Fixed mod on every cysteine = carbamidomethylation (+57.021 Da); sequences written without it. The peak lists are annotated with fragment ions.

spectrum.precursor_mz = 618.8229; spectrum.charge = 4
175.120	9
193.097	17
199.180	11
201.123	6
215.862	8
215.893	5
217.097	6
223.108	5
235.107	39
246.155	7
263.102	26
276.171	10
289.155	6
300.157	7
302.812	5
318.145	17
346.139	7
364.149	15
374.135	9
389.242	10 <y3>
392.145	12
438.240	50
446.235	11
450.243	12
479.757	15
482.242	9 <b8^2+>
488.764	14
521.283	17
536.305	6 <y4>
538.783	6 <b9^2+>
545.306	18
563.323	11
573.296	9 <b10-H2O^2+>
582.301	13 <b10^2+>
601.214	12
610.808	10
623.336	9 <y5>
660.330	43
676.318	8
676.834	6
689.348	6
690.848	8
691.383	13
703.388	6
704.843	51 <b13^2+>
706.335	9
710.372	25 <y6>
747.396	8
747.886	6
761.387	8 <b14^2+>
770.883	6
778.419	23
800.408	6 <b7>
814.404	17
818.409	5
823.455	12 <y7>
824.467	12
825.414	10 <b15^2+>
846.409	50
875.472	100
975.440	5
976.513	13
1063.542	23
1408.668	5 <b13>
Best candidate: LGHNQLHYLSMGGLQISSFKLE [very strong, 99%]
Modifications: none; Molecular formula: C111H174N30O32S; Share of listed intensity explained: 19%; Bonds covered: 11 of 21; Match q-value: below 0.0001; Source protein: Galectin-2 (Lgals2, Q9CQW5); Protein positions: 109-130; Species: Mus musculus; Measured neutral mass: 2471.262 Da; Residues the ladder does not order: L1-H7, M11-G13, K20-E22
Probably mixed in: DFTPSGIAGAFR/2 at m/z 619.81, with 175.120 = y1; 263.102 = b2; 364.149 = b3; 450.243 = y4; 521.283 = y5; 691.383 = y7; 778.419 = y8; 875.472 = y9; 976.513 = y10

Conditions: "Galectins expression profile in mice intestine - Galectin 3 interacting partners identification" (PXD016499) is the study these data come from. Organism(s): Mus musculus. Sample details: strain: C57BL/6; material: jejunum enterocytes. Proteolysis: trypsin. Fragmentation method: HCD.